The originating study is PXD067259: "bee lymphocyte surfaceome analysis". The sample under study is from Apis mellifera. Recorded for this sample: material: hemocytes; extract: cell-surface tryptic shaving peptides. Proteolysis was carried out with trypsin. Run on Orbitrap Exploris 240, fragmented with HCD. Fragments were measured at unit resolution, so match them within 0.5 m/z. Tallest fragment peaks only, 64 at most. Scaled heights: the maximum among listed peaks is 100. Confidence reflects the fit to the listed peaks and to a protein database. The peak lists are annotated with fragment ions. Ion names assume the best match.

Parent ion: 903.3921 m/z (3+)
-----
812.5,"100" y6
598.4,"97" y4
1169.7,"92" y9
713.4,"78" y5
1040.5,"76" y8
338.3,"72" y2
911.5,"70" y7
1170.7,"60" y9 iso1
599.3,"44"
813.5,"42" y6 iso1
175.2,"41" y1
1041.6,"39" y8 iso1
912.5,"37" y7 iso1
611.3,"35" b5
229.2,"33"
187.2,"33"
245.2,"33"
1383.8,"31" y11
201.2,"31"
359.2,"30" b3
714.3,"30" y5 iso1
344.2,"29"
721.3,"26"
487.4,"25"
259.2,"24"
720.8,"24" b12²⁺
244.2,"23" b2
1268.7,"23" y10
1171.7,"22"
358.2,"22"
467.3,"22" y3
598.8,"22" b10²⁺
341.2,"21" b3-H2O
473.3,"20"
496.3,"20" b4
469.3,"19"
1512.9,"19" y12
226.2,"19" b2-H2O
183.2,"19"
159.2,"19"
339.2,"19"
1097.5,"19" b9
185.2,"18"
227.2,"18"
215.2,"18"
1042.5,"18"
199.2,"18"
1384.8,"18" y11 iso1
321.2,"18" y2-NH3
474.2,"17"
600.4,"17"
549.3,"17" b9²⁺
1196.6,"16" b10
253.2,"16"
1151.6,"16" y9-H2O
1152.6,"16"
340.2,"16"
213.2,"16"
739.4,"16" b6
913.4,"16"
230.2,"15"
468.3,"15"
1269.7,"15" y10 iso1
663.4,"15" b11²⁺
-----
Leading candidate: DKDHDKNDEVEDVEEVVDMEYR
Confidence: 99%
Mods: none
Calculated monoisotopic mass: 2707.1555 Da
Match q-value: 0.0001
Protein: Nucleobindin-2 (LOC408600, A0A7M7III5)
Position in protein: 27-48
Species: Apis mellifera
Order taken from the database: D1-K2, N7-E9